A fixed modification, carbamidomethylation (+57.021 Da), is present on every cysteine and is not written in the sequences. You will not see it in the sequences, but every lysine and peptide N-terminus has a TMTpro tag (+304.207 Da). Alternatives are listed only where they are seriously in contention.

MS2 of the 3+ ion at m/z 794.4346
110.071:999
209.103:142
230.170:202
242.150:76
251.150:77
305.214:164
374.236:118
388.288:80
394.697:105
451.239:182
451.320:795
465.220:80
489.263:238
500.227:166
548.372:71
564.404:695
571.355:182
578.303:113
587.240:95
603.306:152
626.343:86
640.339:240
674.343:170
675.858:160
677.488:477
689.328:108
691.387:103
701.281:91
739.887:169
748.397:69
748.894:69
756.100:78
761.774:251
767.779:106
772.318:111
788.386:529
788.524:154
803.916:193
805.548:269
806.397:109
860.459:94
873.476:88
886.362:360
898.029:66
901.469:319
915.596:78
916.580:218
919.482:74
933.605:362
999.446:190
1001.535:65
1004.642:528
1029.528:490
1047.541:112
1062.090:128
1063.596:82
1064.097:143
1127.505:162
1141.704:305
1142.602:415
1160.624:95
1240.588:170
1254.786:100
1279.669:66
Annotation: imm(H) = 110.071, y1 = 451.320, y2 = 564.404, b6-H3PO4 = 788.386, y6 = 1004.642, b8-H3PO4 = 1029.528, y3 = 677.488, b9-H3PO4 = 1142.602, y5 = 933.605, b6 = 886.362, b7-H3PO4 = 901.469, y7 = 1141.704, y4 = 805.548, prec-H3PO4+++ = 761.774, b10-H3PO4++ = 640.339, b2-H3PO4 = 489.263, y5-NH3 = 916.580, b13-H3PO4++ = 803.916, b7 = 999.446, y7++ = 571.355, b5-H3PO4 = 674.343, b9 = 1240.588, b12-H3PO4++ = 739.887, whole tag = 305.214, b8 = 1127.505, b11-H3PO4++ = 675.858, y4-NH3 = 788.524, b4-H3PO4 = 603.306, int HA = 209.103, b5 = 772.318, b10++ = 689.328, y8 = 1254.786, b2 = 587.240, b14-H3PO4++ = 860.459, b4 = 701.281, int HAQQ = 465.220, int LH = 251.150, int IQ = 242.150, b10-H3PO4 = 1279.669, y14++ = 898.029
Candidate sequences:
  S(ph)DGGANIQLHAQQLLK (99%)
Calculated monoisotopic mass: 2380.2761 Da
Bonds covered: 13 of 15
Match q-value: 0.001
Source protein: Serine/threonine-protein kinase SIK3 (SIK3, Q9Y2K2)
Measured neutral mass: 2380.282 Da
Residues whose order the peaks leave open: S1-D2

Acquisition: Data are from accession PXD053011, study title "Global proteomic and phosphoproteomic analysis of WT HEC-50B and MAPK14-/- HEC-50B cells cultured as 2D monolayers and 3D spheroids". This sample is of Homo sapiens origin. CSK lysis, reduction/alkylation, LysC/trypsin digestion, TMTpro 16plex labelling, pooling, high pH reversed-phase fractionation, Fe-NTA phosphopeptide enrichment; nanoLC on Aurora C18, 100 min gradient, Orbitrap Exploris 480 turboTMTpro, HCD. Sample details: strain: HEC-50B; material: cells; time: 12 days culture; extract: phosphopeptides (Fe-NTA enrichment); mixed conditions: wild type and MAPK14 knockout, 2D monolayer and 3D spheroid; fraction: 1. The proteins underwent trypsin digestion. Instrument used: Orbitrap Exploris 480. Fragmentation used: HCD.